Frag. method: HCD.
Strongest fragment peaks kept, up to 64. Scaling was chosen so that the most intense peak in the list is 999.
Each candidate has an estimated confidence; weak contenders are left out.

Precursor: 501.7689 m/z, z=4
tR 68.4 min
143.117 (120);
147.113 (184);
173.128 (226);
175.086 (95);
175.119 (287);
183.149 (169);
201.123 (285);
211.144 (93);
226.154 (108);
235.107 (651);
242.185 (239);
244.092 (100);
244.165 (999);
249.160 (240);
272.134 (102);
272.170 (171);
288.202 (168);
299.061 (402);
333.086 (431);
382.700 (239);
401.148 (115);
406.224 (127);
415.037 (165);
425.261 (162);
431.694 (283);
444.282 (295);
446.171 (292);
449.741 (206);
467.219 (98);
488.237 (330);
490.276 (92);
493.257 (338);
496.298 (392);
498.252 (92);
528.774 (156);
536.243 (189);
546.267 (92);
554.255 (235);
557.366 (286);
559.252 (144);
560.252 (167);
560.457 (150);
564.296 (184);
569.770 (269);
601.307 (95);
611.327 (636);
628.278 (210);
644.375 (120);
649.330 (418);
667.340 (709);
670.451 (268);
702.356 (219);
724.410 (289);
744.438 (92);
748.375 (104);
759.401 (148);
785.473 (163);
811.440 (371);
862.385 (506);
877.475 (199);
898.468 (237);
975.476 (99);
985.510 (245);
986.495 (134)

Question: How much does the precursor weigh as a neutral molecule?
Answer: 2003.046 Da; that is (m/z − 1.00728) times 4.

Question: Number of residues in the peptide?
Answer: Residues: 19.

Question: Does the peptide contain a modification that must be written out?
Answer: No, there is none to report.

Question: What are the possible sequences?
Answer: DISHTLPIAASSSLDAHIR [99%]

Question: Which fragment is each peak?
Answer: 175.119 is y1 +R, 288.202 is y2 +I, 425.261 is y3 +H, 496.298 is y4 +A, 611.327 is y5 +D, 724.410 is y6 +L, 811.440 is y7 +S, 406.224 is y7 2+, 898.468 is y8 +S, 449.741 is y8 2+, 985.510 is y9 +S, 493.257 is y9 2+, 528.774 is y10 2+ +A, 564.296 is y11 2+ +A, 554.255 is b5, 667.340 is b6 +L, 382.700 is b7 2+ +P, 877.475 is b8 +I, 536.243 is b5-H2O, 649.330 is b6-H2O, 201.123 is a2

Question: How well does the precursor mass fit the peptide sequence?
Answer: theoretical_mz=501.7682; error=+1.4 ppm.

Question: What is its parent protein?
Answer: Superkiller complex protein 8 (SKIC8, Q9GZS3), residues 71 to 89.

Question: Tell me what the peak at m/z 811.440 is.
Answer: The ion y7 accounts for m/z 811.440: the last 7 residues (SLDAHIR), charge 1+.

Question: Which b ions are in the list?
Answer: b5, b6, b7 and b8.